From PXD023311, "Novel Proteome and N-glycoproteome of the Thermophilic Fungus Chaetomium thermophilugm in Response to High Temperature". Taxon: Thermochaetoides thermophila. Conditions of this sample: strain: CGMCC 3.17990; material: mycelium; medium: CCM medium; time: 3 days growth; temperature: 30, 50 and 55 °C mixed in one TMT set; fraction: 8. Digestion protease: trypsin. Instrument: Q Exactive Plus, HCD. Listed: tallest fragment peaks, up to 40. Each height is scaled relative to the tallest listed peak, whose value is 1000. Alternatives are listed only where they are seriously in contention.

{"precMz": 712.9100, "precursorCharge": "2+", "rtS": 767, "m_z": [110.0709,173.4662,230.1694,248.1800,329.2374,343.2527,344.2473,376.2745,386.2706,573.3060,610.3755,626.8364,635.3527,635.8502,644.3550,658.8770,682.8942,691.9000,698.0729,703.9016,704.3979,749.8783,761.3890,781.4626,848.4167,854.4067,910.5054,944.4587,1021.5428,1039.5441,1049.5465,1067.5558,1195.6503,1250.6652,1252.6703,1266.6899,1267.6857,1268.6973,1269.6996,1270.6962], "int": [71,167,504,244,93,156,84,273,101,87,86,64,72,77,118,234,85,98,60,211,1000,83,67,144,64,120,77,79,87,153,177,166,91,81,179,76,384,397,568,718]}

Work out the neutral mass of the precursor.
1423.805 Da, calculated as (m/z − 1.00728) × 2.

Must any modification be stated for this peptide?
Yes. The peptide carries the following: a TMT 6/10/11-plex tag on the N-terminus and a TMT 6/10/11-plex tag on K7.

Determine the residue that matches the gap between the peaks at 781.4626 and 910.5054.
Peak-to-peak difference 129.0428; matches glutamate (E), residue mass 129.0426.

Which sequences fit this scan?
1. [+229.1629]-REEYLEK[+229.1629] [very likely]

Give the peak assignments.
tag ion 230.1694; y1 376.2745; b1 386.2706; b3 644.3550; precursor-H2O++ 703.9016; precursor-NH3++ 704.3979; y4 781.4626; y5 910.5054; y6-H2O 1021.5428; y6 1039.5441; b6 1049.5465

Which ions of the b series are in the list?
b1, b3 and b6.

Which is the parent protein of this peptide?
Uncharacterized protein (CTHT_0032660, G0S589, Chaetomium thermophilum), residues 845 to 851 (shared; other genes: 1).

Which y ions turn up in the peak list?
y1, y4, y5 and y6.